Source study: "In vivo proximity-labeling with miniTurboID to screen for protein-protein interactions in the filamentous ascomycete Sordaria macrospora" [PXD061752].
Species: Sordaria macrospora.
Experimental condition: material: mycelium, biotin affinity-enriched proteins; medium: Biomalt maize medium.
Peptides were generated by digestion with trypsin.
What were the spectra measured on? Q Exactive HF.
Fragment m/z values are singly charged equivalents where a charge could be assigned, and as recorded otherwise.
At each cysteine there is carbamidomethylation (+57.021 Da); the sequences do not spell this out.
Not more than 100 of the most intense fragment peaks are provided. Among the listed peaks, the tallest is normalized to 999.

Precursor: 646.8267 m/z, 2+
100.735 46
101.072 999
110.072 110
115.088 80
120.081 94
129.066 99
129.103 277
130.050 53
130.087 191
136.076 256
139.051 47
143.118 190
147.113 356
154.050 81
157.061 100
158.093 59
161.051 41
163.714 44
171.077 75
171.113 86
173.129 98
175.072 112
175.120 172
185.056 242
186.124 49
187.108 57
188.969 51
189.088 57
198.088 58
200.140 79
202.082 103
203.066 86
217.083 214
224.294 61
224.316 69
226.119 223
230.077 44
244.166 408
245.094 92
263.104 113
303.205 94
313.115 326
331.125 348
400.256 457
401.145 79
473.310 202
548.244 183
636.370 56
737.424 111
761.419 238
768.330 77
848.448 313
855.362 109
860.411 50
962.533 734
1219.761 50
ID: DSQPQTYGLGVK
Probability: 99%
Alternative assignments: none found
Theoretical neutral mass: 1291.6408 Da
Error: -1.5 ppm
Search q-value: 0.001
Taxon: Sordaria macrospora
Neutral mass: 1291.639 Da
Residues whose order the peaks leave open: D1-S2, P4-Q5, G8-L9, G10-V11
Peak assignments:
101.072: immonium Q
129.103: y1-H2O
130.087: y1-NH3
136.076: immonium Y
147.113: y1
175.072: a2
185.056: b2-H2O
203.066: b2
303.205: y3
313.115: b3-H2O
331.125: b3
473.310: y5
636.370: y6
737.424: y7
848.448: y8-NH3
962.533: y9